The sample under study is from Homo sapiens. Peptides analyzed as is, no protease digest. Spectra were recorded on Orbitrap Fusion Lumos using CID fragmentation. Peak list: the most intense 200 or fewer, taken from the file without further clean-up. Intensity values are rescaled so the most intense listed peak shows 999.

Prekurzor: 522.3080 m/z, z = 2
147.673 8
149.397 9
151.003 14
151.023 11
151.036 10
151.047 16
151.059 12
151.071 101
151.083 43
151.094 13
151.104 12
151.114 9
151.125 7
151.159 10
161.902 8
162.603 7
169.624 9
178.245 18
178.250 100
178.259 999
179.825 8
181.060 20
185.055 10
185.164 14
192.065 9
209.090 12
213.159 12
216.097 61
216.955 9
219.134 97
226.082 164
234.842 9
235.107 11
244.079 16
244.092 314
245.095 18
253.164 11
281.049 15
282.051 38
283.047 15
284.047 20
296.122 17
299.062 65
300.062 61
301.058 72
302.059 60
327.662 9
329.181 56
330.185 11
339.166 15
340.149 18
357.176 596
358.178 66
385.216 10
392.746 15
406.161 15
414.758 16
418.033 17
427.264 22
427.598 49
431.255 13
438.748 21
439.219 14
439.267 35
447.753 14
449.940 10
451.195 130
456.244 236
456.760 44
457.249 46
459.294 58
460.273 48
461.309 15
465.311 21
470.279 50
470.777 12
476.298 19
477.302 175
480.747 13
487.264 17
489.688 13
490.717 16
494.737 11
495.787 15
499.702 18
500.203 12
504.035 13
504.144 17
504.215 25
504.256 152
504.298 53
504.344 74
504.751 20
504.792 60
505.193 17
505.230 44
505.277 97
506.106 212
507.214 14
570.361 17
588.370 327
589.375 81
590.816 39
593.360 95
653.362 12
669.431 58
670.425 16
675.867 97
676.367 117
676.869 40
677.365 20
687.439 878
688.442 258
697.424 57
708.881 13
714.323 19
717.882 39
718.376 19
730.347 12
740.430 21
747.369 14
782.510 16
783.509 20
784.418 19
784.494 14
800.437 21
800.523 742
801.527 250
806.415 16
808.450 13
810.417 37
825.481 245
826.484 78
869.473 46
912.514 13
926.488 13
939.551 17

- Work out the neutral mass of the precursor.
  The calculation (m/z − 1.00728) × 2 returns 1042.601 Da.

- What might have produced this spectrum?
  NEIVKIQSL, probability 99%

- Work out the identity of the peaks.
  219.134 y2 +SL, 460.273 y4 +IQ, 588.370 y5 +K, 687.439 y6 +V, 800.523 y7 +I, 244.092 b2 +NE, 357.176 b3 +I, 456.244 b4 +V, 697.424 b6 +KI, 825.481 b7 +Q, 912.514 b8 +S, 456.760 b8++, 570.361 y5-H2O, 669.431 y6-H2O, 782.510 y7-H2O, 226.082 b2-H2O, 339.166 b3-H2O, 340.149 b3-NH3, 439.219 b4-NH3, 808.450 b7-NH3, 447.753 b8-H2O++, 216.097 a2, 329.181 a3, 185.164 internal IV-CO, 213.159 internal IV, 245.095 b2 iso1, 330.185 a3 iso1, 358.178 b3 iso1, 457.249 b4 iso1, 589.375 y5 iso1, 688.442 y6 iso1, 801.527 y7 iso1, 826.484 b7 iso1

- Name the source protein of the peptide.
  Ras GTPase-activating-like protein IQGAP2 (IQGAP2, Q13576), residues 752 to 760.

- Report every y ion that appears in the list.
  y2, y4, y5, y6 and y7.